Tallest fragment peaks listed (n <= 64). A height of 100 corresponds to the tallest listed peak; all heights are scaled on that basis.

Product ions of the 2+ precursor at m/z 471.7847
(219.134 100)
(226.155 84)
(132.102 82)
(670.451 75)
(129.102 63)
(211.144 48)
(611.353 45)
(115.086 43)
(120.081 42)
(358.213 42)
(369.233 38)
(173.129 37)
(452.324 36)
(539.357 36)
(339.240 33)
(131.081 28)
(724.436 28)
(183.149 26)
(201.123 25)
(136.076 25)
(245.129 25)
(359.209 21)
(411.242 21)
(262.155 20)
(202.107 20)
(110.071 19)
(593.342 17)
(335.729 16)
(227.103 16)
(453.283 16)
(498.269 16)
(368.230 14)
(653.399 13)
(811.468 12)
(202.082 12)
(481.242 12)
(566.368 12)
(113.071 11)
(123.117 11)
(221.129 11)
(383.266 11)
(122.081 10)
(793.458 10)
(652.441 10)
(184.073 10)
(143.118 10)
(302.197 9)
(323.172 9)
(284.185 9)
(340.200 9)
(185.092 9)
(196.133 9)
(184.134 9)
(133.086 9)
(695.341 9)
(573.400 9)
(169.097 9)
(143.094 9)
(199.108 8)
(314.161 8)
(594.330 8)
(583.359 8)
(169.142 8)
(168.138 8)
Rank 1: ASNPKILSL - 99%
PTMs: none
Molecular formula: C42H75N11O13
Calculated mass: 941.5546 Da
Error: +0.3 ppm
Cleavages seen: 6 of 8
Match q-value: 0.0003
Source protein: Pyridoxal phosphate homeostasis protein (PLPBP, O94903)
Taxon: Homo sapiens
Fragment ions: 131.081 = a2, 132.102 = y1, 201.123 = y2-18, 219.134 = y2, 335.729 = y6(2+), 339.240 = internal-PKI, 340.200 = internal-NPK, 452.324 = internal-PKIL, 453.283 = internal-NPKI, 481.242 = b5-17, 498.269 = b5, 539.357 = internal-PKILS, 573.400 = y5, 583.359 = a6, 593.342 = b6-18, 594.330 = b6-17, 611.353 = b6, 652.441 = y6-18, 670.451 = y6, 724.436 = b7, 793.458 = b8-18, 811.468 = b8

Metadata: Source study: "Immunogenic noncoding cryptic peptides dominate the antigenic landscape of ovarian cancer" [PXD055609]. The biological source of the sample is Homo sapiens. Sample conditions: clinical group: metastatic ovarian cancer; extract: HLA class I immunopeptidome. Sample preparation did not include digestion with a protease. Acquisition: HCD on Orbitrap Eclipse.